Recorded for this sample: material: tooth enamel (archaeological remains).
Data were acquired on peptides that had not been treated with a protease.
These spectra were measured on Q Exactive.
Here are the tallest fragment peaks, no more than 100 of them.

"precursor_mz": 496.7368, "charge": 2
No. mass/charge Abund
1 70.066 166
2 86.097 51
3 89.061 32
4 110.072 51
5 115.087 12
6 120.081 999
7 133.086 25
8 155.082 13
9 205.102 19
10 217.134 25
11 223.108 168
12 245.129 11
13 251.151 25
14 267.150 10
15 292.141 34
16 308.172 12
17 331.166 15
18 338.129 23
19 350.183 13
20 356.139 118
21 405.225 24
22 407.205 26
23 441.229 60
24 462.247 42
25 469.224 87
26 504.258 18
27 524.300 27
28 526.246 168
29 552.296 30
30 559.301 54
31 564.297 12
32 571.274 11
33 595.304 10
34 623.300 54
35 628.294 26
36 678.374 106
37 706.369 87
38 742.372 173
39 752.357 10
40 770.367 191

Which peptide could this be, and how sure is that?
M(ox)AHLGPFFG
Estimated confidence: 99%
Competing matches: none close

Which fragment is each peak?
- y2+, 223.108
- b3+, 356.139
- b4+, 469.224
- b5+, 526.246
- b6+, 623.300
- b7+, 770.367
- b2-CH4SO+, 155.082
- b3-CH4SO+, 292.141
- b3-H2O+, 338.129
- b4-CH4SO+, 405.225
- b5-CH4SO+, 462.247
- b6-CH4SO+, 559.301
- b7-CH4SO+, 706.369
- b7-H2O+, 752.357
- a4+, 441.229
- a6+, 595.304
- a7+, 742.372
- int(PF-CO), 217.134
- int(PF), 245.129
- int(HL), 251.151
- int(HLG), 308.172
- imm. P, 70.066
- imm. L/I, 86.097
- imm. H, 110.072
- imm. F, 120.081

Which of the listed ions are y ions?
y2.

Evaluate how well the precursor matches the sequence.
The theoretical m/z is 496.7366, which gives an error of +0.5 ppm.

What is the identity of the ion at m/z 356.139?
It is b3+ at m/z 356.139: the first 3 residues (MAH), charge 1+.

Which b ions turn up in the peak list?
b3, b4, b5, b6 and b7.